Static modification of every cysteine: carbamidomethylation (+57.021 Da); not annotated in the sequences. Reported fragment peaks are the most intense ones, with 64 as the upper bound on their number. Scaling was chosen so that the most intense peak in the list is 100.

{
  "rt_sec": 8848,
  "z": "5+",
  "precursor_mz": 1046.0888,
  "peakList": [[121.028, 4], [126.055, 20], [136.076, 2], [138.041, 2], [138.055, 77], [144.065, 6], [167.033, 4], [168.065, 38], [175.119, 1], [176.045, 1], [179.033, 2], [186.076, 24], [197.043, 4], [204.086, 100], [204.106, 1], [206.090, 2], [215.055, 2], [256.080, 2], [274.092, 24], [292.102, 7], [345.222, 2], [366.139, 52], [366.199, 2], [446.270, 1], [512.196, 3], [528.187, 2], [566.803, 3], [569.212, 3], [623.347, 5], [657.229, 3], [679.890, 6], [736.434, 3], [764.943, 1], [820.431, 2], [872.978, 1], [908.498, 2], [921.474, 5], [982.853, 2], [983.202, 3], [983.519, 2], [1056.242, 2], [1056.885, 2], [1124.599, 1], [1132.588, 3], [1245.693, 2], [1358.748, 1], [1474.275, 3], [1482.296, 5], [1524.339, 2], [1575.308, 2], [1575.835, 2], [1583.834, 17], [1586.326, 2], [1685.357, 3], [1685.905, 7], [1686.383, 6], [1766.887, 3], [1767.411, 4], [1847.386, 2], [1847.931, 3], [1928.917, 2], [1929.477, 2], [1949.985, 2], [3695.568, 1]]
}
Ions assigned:
m/z 175.119: y1 +R
m/z 345.222: y3 +GL
m/z 446.270: y4 +T
m/z 820.431: y7 +CTL
m/z 921.474: y8 +T
m/z 566.803: b10^2
m/z 1245.693: b11 +L
m/z 623.347: b11^2
m/z 679.890: b12^2 +L
m/z 736.434: b13^2 +L
m/z 764.943: b14^2 +G
m/z 872.978: b16^2 +SE
m/z 908.498: b17^2 +A
m/z 138.055: HexNAc fragment
m/z 144.065: HexNAc fragment
m/z 168.065: HexNAc-2H2O
m/z 186.076: HexNAc-H2O
m/z 204.086: HexNAc
m/z 274.092: NeuAc-H2O
m/z 292.102: NeuAc
m/z 366.139: HexHexNAc
m/z 512.196: HexHexNAcFuc
m/z 528.187: Hex2HexNAc
m/z 657.229: HexHexNAcNeuAc
m/z 1482.296: Y0^2
m/z 1583.834: Y1^2
m/z 1685.357: Y2^2
Candidate peptides:
- LSLHRPALEDLLLGSEAN[Glycan:HexNAc5Hex5Fuc1NeuAc1]LTCTLTGLR: good
Chemical formula: C215H361N43O103S
Monoisotopic mass: 5225.4053 Da
Backbone bonds with an ion: 12 of 26
Precursor neutral mass: 5225.408 Da

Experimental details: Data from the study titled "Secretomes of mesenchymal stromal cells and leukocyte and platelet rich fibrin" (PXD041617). Species sampled: Homo sapiens. Conditions of this sample: material: L-PRF conditioned medium; extract: conditioned medium, 3 kDa ultrafiltration. The peptides result from digestion with trypsin. The instrument in this experiment was LTQ Orbitrap Elite; ions were fragmented by HCD.